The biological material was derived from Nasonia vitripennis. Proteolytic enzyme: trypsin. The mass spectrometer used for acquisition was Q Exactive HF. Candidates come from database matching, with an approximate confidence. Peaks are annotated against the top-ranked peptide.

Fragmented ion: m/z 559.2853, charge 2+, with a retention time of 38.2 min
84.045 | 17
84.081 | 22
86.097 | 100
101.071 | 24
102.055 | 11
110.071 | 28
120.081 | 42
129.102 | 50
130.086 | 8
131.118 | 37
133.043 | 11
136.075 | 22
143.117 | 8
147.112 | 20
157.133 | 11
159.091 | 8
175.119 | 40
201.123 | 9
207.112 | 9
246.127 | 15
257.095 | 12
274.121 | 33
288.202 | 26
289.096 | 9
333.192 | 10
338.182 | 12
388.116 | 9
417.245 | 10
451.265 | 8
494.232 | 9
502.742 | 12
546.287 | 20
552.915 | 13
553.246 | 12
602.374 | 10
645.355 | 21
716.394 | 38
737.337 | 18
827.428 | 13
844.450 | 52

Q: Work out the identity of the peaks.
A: 175.119 -> y1+ +R, 288.202 -> y2+ +L, 417.245 -> y3+ +E, 546.287 -> y4+ +E, 645.355 -> y5+ +V, 716.394 -> y6+ +A, 844.450 -> y7+ +Q, 502.742 -> y8++ +C(+57.02), 274.121 -> b2+ +LC(+57.02), 827.428 -> y7-NH3+, 494.232 -> y8-NH3++, 246.127 -> a2+, 289.096 -> int. C(+57.02)Q, 84.045 -> imm(E-H2O), 86.097 -> imm(L/I), 101.071 -> imm(Q), 102.055 -> imm(E), 133.043 -> imm(C(cam))

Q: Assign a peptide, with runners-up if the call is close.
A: LC(+57.02)QAVEELR
Estimated probability: 99%

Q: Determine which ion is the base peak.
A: Peak at m/z 86.097, assigned imm(L/I): the immonium ion of leucine or isoleucine.

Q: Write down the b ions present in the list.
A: b2.

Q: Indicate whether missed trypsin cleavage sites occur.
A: There are none.